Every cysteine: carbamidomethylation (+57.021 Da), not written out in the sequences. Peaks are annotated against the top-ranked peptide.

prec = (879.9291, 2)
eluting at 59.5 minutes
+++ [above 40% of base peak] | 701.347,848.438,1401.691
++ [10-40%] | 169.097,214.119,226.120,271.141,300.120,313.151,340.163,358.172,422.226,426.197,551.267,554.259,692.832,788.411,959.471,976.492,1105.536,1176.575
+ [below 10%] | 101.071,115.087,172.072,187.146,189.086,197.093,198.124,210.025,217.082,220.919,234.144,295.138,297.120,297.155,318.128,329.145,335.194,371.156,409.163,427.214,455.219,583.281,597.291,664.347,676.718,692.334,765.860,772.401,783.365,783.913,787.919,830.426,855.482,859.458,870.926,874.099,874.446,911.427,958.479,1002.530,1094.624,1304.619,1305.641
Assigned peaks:
101.071: imm Q
172.072: int NG
189.086: int ST
197.093: b2-NH3
198.124: int PQ-CO
214.119: b2
217.082: int ES
226.120: int PQ
234.144: y2
271.141: b3
295.138: int SPQ-H2O
297.155: int PQA
300.120: int EST-H2O
313.151: int SPQ
318.128: int EST
329.145: int QAE
335.194: y3
340.163: b4-H2O
358.172: b4
422.226: y4
426.197: int PQAE
455.219: b5
551.267: y5
554.259: int PQAEQ
583.281: b6
664.347: y6
692.334: y13-H2O^2+
692.832: y13-NH3^2+
701.347: y13^2+
783.365: b8
830.426: y8-H2O
848.438: y8
870.926: prec-H2O^2+
911.427: b9
958.479: y9-H2O
959.471: y9-NH3
976.492: y9
1105.536: y10
1176.575: y11
1304.619: y12
1401.691: y13
Candidate peptides:
1) VNGSPQAEQPSLESTSK | 99%
PTMs: none | Cleavages seen: 13 of 16 | Source protein: Zinc finger C3HC-type protein 1 (ZC3HC1, Q86WB0) | Species: Homo sapiens | Measured neutral mass: 1757.844 Da

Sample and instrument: Organism: Homo sapiens. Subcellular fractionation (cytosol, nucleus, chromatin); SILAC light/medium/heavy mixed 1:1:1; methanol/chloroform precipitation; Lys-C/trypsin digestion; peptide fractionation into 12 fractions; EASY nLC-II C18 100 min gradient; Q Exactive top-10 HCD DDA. Recorded for this sample: material: cultured cells; method: SILAC triplex (light, medium, heavy), Q Exactive HCD DDA; mixed cell types: embryonic stem cells, embryonic stem cell-derived MSC, bone marrow-derived MSC; extract: chromatin-bound protein fraction; fraction: 2. Fragmentation by HCD.